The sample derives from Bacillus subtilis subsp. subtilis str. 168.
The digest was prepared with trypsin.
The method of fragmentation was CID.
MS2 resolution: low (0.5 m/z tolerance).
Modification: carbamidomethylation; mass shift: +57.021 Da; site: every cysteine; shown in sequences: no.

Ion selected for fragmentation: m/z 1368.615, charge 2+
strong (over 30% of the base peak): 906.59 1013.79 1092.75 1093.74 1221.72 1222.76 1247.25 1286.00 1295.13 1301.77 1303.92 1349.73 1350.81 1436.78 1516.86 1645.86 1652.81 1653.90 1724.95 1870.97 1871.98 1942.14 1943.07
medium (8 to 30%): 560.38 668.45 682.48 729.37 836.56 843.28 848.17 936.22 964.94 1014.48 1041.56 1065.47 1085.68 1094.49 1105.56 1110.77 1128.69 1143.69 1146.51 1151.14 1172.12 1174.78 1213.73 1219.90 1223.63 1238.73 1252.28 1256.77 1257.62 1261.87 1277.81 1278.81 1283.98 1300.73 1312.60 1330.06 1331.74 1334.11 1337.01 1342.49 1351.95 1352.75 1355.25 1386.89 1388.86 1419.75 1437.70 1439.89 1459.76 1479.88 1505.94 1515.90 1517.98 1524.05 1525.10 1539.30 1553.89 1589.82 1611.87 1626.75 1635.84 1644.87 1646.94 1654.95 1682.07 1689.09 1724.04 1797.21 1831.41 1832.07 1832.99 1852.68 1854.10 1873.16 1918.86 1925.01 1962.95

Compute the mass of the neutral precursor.
Evaluating 2 × (m/z − 1.00728) gives 2735.215 Da.

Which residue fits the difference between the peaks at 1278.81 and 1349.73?
Between the peaks lies a gap of 70.92, matching alanine (A), for which the residue mass is 71.04.

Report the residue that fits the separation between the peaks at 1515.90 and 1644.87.
The gap is 128.97, which matches glutamate (E), residue mass 129.04.

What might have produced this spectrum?
- MISDLKSMWEGASSEAFADQYEQL (confidence 99%)

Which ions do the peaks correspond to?
m/z 1350.81: b12 isotope
m/z 1349.73: b12
m/z 1221.72: b10
m/z 1222.76: b10 isotope
m/z 1092.75: b9
m/z 1436.78: b13
m/z 1093.74: b9 isotope
m/z 1013.79: y8
m/z 1652.81: b15
m/z 906.59: b8
m/z 1870.97: b17
m/z 1943.07: b18 isotope
m/z 1942.14: b18
m/z 1515.90: y14
m/z 1724.04: b16
m/z 1437.70: b13 isotope
m/z 1644.87: y15
m/z 1331.74: b12-H2O
m/z 1419.75: b13-NH3
m/z 1278.81: b11
m/z 560.38: b5
m/z 1635.84: b15-NH3
m/z 1300.73: y11
m/z 1925.01: b18-NH3
m/z 1213.73: y10

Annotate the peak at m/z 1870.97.
The ion b17 gives the peak at m/z 1870.97; it corresponds to the first 17 residues (MISDLKSMWEGASSEAF), charge 1+.